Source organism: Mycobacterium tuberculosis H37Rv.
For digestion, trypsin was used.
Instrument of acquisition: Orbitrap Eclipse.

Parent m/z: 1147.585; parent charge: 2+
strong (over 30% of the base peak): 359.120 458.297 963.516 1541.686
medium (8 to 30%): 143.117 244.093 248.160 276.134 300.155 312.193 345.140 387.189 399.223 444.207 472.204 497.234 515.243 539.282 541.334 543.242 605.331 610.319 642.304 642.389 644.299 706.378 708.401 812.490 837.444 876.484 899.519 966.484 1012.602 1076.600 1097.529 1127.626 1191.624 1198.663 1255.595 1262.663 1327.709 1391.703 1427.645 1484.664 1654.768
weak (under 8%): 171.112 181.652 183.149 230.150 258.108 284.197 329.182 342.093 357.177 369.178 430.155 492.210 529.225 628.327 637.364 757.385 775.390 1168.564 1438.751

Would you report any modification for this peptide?
Yes, the peptide bears oxidation on M18.

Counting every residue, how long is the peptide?
It contains 22 residues.

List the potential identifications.
* GLIGTDAFQEADISGITM(+15.99)PITK, probability 0.99

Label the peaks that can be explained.
a2 143.117, b2 171.112, y2-H2O 230.150, y2 248.160, b3 284.197, internal ADI 300.155, internal PIT 312.193, internal GTDA 345.140, internal IGTD 387.189, y4 458.297, b6-H2O 539.282, y5-CH4SO 541.334, y5 605.331, b7-H2O 610.319, b7 628.327, y6 706.378, b8-H2O 757.385, b8 775.390, y8-CH4SO 812.490, y8 876.484, y9-CH4SO 899.519, y9 963.516, y10-CH4SO 1012.602, y10 1076.600, y11-CH4SO 1127.626, y11 1191.624, y12-CH4SO 1198.663, y12 1262.663, y13-CH4SO 1327.709, y13 1391.703
Probable co-eluting peptide: DQDIAVIGGGDSAMEEATFLTR (2+), giving b2 244.093, b3 359.120, b4 472.204, b5 543.242, y5 637.364, b6 642.304, y6 708.401, y7 837.444, y8 966.484, y9 1097.529, y10 1168.564, y11 1255.595, y13 1427.645, y14 1484.664, y15 1541.686, y16 1654.768